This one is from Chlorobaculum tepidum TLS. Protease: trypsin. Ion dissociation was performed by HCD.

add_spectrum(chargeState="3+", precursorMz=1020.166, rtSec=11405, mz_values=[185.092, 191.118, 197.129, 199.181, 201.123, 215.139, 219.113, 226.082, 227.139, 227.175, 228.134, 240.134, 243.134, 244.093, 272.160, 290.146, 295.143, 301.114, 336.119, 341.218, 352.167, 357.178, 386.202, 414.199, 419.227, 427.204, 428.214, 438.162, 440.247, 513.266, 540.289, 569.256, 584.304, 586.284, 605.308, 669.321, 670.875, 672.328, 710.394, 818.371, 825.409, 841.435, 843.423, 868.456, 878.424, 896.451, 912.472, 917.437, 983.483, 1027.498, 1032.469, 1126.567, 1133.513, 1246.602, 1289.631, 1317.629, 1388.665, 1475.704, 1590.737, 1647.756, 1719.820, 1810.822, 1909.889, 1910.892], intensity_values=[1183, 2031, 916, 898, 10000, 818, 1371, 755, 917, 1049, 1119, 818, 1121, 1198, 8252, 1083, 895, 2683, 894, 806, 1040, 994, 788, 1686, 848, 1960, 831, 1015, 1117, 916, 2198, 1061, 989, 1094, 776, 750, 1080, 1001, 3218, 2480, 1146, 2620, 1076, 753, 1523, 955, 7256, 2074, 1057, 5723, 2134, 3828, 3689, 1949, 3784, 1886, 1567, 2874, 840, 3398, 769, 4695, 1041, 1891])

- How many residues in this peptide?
  The peptide has 27 residues.

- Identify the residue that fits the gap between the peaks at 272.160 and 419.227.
  Gap: 147.067 | Match: phenylalanine (F) | Residue mass: 147.068

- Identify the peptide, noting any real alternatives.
  TVAFFGLGDQLVYGDWYVDAMGILHDR
Match confidence: near certain
Runners-up: none

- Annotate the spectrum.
  internal AF-28 at 191.118, internal IL-28 at 199.181, b_2 at 201.123, internal AF at 219.113, internal IL at 227.175, internal GLG at 228.134, internal DQ at 244.093, b_3 at 272.160, y_2 at 290.146, internal FF at 295.143, internal GDQ at 301.114, internal YGD at 336.119, internal QLV at 341.218, internal FFG at 352.167, internal DQL at 357.178, internal LGDQ at 414.199, b_4 at 419.227, y_3 at 427.204, y_4 at 540.289, b_6-18 at 605.308, y_6 at 710.394, y_7 at 841.435, y_8 at 912.472, y_9 at 1027.498, y_10 at 1126.567, y_11 at 1289.631, y_12 at 1475.704, y_13 at 1590.737, y_14 at 1647.756, y_15 at 1810.822, y_16 at 1909.889, y_16 M+1 at 1910.892